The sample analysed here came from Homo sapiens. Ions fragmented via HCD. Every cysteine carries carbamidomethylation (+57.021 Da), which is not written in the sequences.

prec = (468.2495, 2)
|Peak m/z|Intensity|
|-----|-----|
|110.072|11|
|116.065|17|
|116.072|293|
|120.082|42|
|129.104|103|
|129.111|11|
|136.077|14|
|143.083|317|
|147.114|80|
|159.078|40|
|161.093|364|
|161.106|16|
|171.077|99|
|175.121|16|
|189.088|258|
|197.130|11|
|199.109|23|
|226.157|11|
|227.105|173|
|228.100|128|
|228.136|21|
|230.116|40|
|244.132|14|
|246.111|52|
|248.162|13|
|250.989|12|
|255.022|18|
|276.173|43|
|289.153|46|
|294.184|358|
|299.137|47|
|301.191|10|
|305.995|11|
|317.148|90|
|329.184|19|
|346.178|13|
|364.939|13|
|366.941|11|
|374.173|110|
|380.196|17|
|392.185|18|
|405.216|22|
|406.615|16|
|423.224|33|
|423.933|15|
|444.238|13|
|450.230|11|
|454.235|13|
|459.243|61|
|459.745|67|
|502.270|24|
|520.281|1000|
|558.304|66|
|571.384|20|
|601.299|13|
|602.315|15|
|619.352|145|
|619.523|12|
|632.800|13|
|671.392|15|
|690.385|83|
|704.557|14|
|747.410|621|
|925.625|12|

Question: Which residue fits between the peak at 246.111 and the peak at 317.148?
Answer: The step is 71.037; alanine (A) has residue mass 71.037 and matches it.

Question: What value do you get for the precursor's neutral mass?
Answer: 934.484 Da; that is (m/z − 1.00728) times 2.

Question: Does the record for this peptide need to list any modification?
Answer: Modifications to report: none.

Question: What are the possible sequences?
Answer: STGAVPEFK, confident

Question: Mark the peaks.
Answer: {"147.114": "y1 +K", "294.184": "y2 +F", "423.224": "y3 +E", "520.281": "y4 +P", "619.352": "y5 +V", "690.385": "y6 +A", "747.410": "y7 +G", "189.088": "b2 +ST", "246.111": "b3 +G", "317.148": "b4 +A", "129.104": "y1-H2O", "276.173": "y2-H2O", "405.216": "y3-H2O", "502.270": "y4-H2O", "171.077": "b2-H2O", "228.100": "b3-H2O", "299.137": "b4-H2O", "161.093": "a2", "289.153": "a4", "459.243": "p-H2O(2+)", "159.078": "internal-TG", "197.130": "internal-VP", "199.109": "internal-PE-CO", "227.105": "internal-PE", "228.136": "internal-GAV", "230.116": "internal-TGA", "329.184": "internal-TGAV", "374.173": "internal-PEF", "120.082": "imm. F", "459.745": "p-H2O(2+) M+1"}

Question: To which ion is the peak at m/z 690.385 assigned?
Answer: The signal at m/z 690.385 is annotated y6: the last 6 residues (AVPEFK), charge 1+.